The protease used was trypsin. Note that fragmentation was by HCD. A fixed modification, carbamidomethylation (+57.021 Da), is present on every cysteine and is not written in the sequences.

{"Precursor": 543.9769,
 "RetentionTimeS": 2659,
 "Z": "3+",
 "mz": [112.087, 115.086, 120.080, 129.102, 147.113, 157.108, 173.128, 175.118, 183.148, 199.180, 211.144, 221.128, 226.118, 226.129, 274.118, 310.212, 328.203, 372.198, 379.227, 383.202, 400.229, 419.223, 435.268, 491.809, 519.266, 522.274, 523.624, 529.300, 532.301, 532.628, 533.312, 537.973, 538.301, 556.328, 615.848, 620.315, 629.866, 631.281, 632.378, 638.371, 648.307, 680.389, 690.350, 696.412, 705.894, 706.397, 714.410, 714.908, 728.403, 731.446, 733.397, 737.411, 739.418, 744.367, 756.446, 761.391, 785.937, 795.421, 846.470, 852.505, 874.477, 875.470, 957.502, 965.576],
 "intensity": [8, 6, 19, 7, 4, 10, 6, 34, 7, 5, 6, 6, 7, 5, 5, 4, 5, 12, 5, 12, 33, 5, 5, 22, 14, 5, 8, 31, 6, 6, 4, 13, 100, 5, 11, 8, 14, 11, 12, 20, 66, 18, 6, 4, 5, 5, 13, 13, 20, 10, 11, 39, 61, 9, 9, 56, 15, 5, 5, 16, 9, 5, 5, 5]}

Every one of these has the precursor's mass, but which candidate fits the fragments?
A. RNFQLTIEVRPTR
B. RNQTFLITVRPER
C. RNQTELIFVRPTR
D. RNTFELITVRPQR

D; RNTFELITVRPQR. Looking at matched b and y ions, we get 4 for A, 4 for B, 4 for C and 17 for D.

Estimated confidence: very high
Matched peaks:
| m/z | ion |
|---|---|
| 112.087 | imm. R-NH3 |
| 120.080 | imm. F |
| 157.108 | y1-H2O |
| 175.118 | y1 |
| 226.118 | internal PQ |
| 328.203 | y5^2 |
| 372.198 | b3 |
| 383.202 | y3-NH3 |
| 400.229 | y3 |
| 435.268 | y7^2 |
| 491.809 | y8^2 |
| 519.266 | b4 |
| 537.973 | precursor-H2O^3 |
| 538.301 | precursor-NH3^3 |
| 556.328 | y4 |
| 615.848 | b10^2 |
| 620.315 | a5 |
| 629.866 | y10^2 |
| 631.281 | b5-NH3 |
| 638.371 | y5-NH3 |
| 648.307 | b5 |
| 680.389 | y11^2 |
| 728.403 | b12^2 |
| 733.397 | a6 |
| 737.411 | y12^2 |
| 739.418 | y6-NH3 |
| 744.367 | b6-NH3 |
| 756.446 | y6 |
| 761.391 | b6 |
| 852.505 | y7-NH3 |
| 874.477 | b7 |